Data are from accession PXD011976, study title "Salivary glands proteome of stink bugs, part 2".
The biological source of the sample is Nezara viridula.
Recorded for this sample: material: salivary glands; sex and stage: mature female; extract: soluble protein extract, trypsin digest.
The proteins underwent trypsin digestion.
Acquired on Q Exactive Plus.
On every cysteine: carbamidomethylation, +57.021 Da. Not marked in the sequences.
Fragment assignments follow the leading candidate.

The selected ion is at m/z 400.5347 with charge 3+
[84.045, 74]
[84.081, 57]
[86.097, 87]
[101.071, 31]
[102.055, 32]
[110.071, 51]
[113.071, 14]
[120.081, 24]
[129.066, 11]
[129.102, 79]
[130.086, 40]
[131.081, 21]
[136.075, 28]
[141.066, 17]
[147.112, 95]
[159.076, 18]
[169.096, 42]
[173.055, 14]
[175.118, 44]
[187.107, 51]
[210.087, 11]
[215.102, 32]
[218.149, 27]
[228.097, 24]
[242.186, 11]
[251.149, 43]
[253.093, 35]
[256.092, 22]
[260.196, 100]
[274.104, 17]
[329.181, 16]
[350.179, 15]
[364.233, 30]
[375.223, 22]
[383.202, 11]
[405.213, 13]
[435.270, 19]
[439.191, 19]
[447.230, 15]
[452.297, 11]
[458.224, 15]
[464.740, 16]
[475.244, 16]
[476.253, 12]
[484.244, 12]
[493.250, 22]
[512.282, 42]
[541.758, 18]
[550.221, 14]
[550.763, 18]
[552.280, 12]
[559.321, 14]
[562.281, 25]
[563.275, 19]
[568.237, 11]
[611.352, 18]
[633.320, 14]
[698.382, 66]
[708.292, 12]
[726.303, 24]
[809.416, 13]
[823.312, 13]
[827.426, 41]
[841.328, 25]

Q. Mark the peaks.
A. y1 at 147.112, y2 at 260.196, y3 at 375.223, y4 at 512.282, y5 at 611.352, y6 at 698.382, y7 at 827.426, y8(2+) at 464.740, y9(2+) at 493.250, y10(2+) at 550.763, b2 at 215.102, y1-18 at 129.102, y1-17 at 130.086, y2-18 at 242.186, y7-18 at 809.416, y7-18(2+) at 405.213, y9-18(2+) at 484.244, y10-18(2+) at 541.758, a2 at 187.107, internal-GT-28 at 131.081, internal-GT-18 at 141.066, internal-GT at 159.076, internal-DG at 173.055, internal-HD at 253.093, internal-DGT-18 at 256.092, internal-DGT at 274.104, internal-SVHD at 439.191, E-18 immonium at 84.045, K-17 immonium at 84.081, L/I immonium at 86.097, E immonium at 102.055, H immonium at 110.071

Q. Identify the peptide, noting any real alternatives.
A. VDGTESVHDIK 99%

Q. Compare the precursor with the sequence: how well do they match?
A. Theoretical m/z 400.5349; mass error -0.6 ppm.

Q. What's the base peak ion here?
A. The peak at m/z 260.196 belongs to y2, i.e. the last 2 residues (IK), charge 1+.

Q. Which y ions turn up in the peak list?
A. y1, y2, y3, y4, y5, y6, y7, y8, y9 and y10.